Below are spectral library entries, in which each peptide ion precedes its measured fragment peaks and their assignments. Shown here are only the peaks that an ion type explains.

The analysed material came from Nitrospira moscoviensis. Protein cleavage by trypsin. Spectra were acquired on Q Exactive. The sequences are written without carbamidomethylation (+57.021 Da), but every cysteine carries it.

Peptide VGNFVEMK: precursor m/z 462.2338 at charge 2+
72.081	100	imm(V)
84.045	5	imm(E-H2O)
84.081	9	imm(K-NH3)
87.055	7	imm(N)
104.053	3	imm(M)
120.080	5	imm(F)
129.102	17	a2
130.086	5	y1-NH3
147.112	10	y1
157.096	11	b2
172.071	2	internal GN
201.123	2	internal VE-CO
219.148	2	internal FV-CO
229.117	2	internal VE
234.122	2	internal NF-CO
247.143	2	internal FV
260.141	2	y2-H2O
262.116	4	internal NF
271.139	3	b3
278.152	11	y2
319.138	8	internal GNF
361.187	2	internal NFV
376.184	2	internal FVE
389.183	7	y3-H2O
401.180	2	b4-NH3
407.194	5	y3
418.205	2	b4
506.261	3	y4
653.329	2	y5
767.367	2	y6
824.396	6	y7
Chance of being right: 99%

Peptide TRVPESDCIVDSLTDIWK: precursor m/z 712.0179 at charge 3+
147.112	38	y1
159.090	36	imm(W)
258.155	25	b2
312.154	18	internal LTD-H2O
330.165	21	internal LTD
333.190	77	y2
357.218	41	b3
446.276	18	y3
473.209	19	b8^2
561.298	26	y4
583.315	26	b5
662.349	23	y5
775.431	15	y6
785.375	100	b7
862.463	34	y7
945.397	87	b8
977.478	66	y8
1058.499	49	b9
1076.558	39	y9
Chance of being right: 99%